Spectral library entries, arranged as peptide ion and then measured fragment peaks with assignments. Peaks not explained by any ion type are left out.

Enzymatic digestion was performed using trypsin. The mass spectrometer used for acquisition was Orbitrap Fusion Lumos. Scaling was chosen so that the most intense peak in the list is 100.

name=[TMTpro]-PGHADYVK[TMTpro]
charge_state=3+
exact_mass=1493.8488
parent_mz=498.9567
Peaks
110.071  38 Imm-H
298.678  43 b3++
305.215  9 tag ion
334.197  13 b4++
391.710  100 b5++
451.320  69 y1+
459.289  80 b2+
473.241  10 b6++
550.389  34 y2+
596.347  12 b3+
713.452  13 y3+
782.411  4 b5+
828.481  20 y4+
899.514  7 y5+
Confidence in the match: 99%

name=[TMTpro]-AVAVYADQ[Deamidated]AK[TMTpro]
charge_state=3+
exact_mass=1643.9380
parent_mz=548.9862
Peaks
136.075  49 Imm-Y
245.075  5 int(DQ[Deamidated])
305.213  21 tag ion
316.114  4 int(ADQ[Deamidated])
350.134  11 int(YAD)
376.250  13 b1+
451.319  93 y1+
475.319  31 b2+
522.355  38 y2+
546.355  94 b3+
617.429  10 a4+
645.424  100 b4+
651.399  8 y3+
766.427  17 y4+
808.486  15 b5+
837.458  6 y5+
879.530  5 b6+
994.550  4 b7+
Confidence in the match: 99%

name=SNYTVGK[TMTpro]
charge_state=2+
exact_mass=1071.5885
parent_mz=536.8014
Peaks
136.076  13 Imm-Y
202.082  39 b2+
305.214  4 tag ion
348.119  4 b3-NH3+
365.145  8 b3+
448.182  15 b4-H2O+
449.167  5 b4-NH3+
451.320  13 y1+
466.192  5 b4+
508.341  100 y2+
547.250  2 b5-H2O+
607.409  41 y3+
708.457  22 y4+
871.522  3 y5+
Confidence in the match: 98%

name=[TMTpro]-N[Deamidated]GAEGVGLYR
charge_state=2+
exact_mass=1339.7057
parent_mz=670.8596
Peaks
136.075  4 Imm-Y
175.119  12 y1+
305.214  2 tag ion
321.155  9 y2-NH3+
338.182  3 y2+
343.161  2 int(EGVG)
420.241  28 b1+
434.239  2 y3-NH3+
451.266  1 y3+
477.263  2 b2+
491.261  3 y4-NH3+
508.287  3 y4+
520.304  1 a3+
548.302  3 b3+
607.354  2 y5+
647.350  2 y6-NH3+
661.854  4 p-H2O++
664.377  25 y6+
677.342  6 b4+
734.364  11 b5+
793.418  2 y7+
805.438  2 a6+
815.413  1 b6-H2O+
833.431  6 b6+
864.455  2 y8+
890.453  14 b7+
903.467  1 y9-H2O+
904.452  2 y9-NH3+
921.477  100 y9+
975.541  2 a8+
1003.538  7 b8+
Confidence in the match: 99%